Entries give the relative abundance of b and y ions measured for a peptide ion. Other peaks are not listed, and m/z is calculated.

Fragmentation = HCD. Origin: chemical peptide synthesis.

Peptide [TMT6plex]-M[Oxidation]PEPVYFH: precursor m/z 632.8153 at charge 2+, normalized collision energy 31
156.077 : 100% = y1
283.142 : 1% = y4^2
303.145 : 34% = y2
377.206 : 18% = b1
466.208 : 14% = y3
603.301 : 22% = b3
662.330 : 7% = y5
700.354 : 2% = b4
799.422 : 37% = b5
888.425 : 5% = y7
962.485 : 36% = b6
1109.554 : 21% = b7

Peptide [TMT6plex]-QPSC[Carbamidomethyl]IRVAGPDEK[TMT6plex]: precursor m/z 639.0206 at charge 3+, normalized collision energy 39
253.163 : 8% = y2^2
358.229 : 100% = b1
376.276 : 46% = y1
486.268 : 19% = b6^2
505.318 : 54% = y2
542.314 : 12% = b3
571.321 : 4% = b8^2
620.345 : 12% = y3
687.374 : 4% = y10^2
702.344 : 23% = b4
705.872 : 31% = b11^2
717.398 : 19% = y4
770.393 : 8% = b12^2
774.419 : 23% = y5
779.416 : 58% = y12^2
815.428 : 12% = b5
845.457 : 27% = y6
944.525 : 12% = y7

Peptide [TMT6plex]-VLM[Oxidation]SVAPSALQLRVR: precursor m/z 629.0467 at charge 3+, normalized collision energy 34
175.119 : 80% = y1
329.239 : 60% = b1
442.323 : 40% = b2
520.322 : 100% = y9^2
555.841 : 40% = y10^2
589.358 : 20% = b3
605.375 : 40% = y11^2
648.891 : 40% = y12^2
676.390 : 60% = b4
775.459 : 40% = b5
778.951 : 20% = y14^2
846.496 : 40% = b6
1039.637 : 20% = y9

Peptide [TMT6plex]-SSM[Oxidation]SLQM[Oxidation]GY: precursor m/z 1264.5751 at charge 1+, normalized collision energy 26
317.202 : 12% = b1
404.234 : 11% = b2
514.197 : 4% = y4
551.270 : 26% = b3
627.281 : 4% = y5
638.302 : 24% = b4
751.386 : 74% = b5
879.444 : 100% = b6
948.380 : 10% = y8
1026.480 : 53% = b7
1083.501 : 24% = b8

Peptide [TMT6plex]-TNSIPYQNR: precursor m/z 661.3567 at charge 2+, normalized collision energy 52
175.119 : 58% = y1
289.162 : 10% = y2
331.218 : 31% = b1
339.172 : 6% = y5^2
445.261 : 56% = b2
532.293 : 100% = b3
580.284 : 4% = y4
645.377 : 20% = b4
677.337 : 17% = y5
790.421 : 2% = y6
877.453 : 2% = y7
991.496 : 1% = y8

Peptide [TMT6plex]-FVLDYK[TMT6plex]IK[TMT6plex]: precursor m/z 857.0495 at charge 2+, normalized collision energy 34
376.276 : 65% = y1
377.239 : 80% = b1
476.307 : 60% = b2
489.360 : 36% = y2
505.344 : 98% = y4^2
562.858 : 9% = y5^2
589.391 : 29% = b3
612.873 : 20% = b6^2
619.400 : 8% = y6^2
668.934 : 19% = y7^2
669.415 : 27% = b7^2
704.418 : 100% = b4
846.618 : 22% = y3
867.481 : 14% = b5
1009.681 : 69% = y4
1124.708 : 23% = y5
1224.739 : 18% = b6
1237.792 : 24% = y6
1336.860 : 15% = y7
1337.823 : 15% = b7

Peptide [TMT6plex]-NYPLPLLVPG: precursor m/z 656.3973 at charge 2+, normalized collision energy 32
173.092 : 83% = y2
272.160 : 4% = y3
344.213 : 3% = b1
507.276 : 18% = b2
604.329 : 3% = b3
717.413 : 100% = b4
814.466 : 1% = b5
927.550 : 81% = b6
1040.634 : 67% = b7
1139.703 : 49% = b8